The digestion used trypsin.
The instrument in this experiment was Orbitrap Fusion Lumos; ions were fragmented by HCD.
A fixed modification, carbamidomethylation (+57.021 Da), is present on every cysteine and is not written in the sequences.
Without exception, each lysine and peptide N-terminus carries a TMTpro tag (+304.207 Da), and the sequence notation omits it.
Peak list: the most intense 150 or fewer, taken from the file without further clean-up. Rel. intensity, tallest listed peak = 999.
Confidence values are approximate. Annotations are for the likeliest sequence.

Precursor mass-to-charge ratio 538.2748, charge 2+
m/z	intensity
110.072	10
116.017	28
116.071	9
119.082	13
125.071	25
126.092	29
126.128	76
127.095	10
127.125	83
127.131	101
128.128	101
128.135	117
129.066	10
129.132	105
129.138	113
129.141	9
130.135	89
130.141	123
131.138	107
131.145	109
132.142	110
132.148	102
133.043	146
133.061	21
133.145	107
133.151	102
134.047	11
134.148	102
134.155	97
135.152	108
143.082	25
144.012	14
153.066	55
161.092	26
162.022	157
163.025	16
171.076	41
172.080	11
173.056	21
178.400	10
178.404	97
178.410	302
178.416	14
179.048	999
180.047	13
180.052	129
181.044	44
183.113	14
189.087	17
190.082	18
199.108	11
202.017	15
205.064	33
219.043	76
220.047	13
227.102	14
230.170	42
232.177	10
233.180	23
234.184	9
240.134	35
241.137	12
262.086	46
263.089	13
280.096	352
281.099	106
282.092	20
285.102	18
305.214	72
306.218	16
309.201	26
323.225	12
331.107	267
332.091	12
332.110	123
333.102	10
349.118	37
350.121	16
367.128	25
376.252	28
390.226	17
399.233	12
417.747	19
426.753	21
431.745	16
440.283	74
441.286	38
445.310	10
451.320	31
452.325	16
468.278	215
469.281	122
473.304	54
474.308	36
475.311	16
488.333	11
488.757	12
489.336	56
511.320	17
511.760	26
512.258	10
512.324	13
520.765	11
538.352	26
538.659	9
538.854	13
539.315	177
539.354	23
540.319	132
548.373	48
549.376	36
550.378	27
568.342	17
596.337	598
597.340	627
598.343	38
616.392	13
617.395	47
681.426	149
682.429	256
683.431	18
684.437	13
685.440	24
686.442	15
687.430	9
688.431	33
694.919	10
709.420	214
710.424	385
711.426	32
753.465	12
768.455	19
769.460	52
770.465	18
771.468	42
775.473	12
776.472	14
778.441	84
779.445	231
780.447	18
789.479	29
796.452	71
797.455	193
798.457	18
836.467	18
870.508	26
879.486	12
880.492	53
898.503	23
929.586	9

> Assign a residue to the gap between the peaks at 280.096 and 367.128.
They sit 87.032 apart, and that matches serine (S) (residue mass 87.032).

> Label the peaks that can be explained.
126.128: tag reporter, 127.125: tag reporter, 127.131: tag reporter, 128.128: tag reporter, 128.135: tag reporter, 129.132: tag reporter, 129.138: tag reporter, 129.141: tag reporter, 130.135: tag reporter, 130.141: tag reporter, 131.138: tag reporter, 131.145: tag reporter, 132.142: tag reporter, 132.148: tag reporter, 133.043: immonium C(cam), 133.145: tag reporter, 133.151: tag reporter, 134.148: tag reporter, 134.155: tag reporter, 135.152: tag reporter, 179.048: y1, 180.052: y1 isotope, 262.086: y2-H2O, 263.089: y2-H2O isotope, 280.096: y2, 281.099: y2 isotope, 305.214: tag ion, 306.218: tag ion isotope, 349.118: y3-H2O, 350.121: y3-H2O isotope, 367.128: y3, 440.283: a1, 441.286: a1 isotope, 468.278: b1, 469.281: b1 isotope, 511.320: a2, 568.342: a3, 596.337: b3, 681.426: a4, 709.420: b4, 768.455: a5, 778.441: b5-H2O, 796.452: b5, 879.486: b6-H2O

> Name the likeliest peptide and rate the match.
YAGLSTC - fairly confident

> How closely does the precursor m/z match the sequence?
The computed m/z is 538.2743; the error is therefore +0.9 ppm.

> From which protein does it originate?
Serine--tRNA ligase, cytoplasmic (SARS1, P49591), residues 294 to 300.

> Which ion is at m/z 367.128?
Peak at m/z 367.128, assigned y3: the last 3 residues (STC), charge 1+.

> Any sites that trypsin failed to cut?
Count: 0.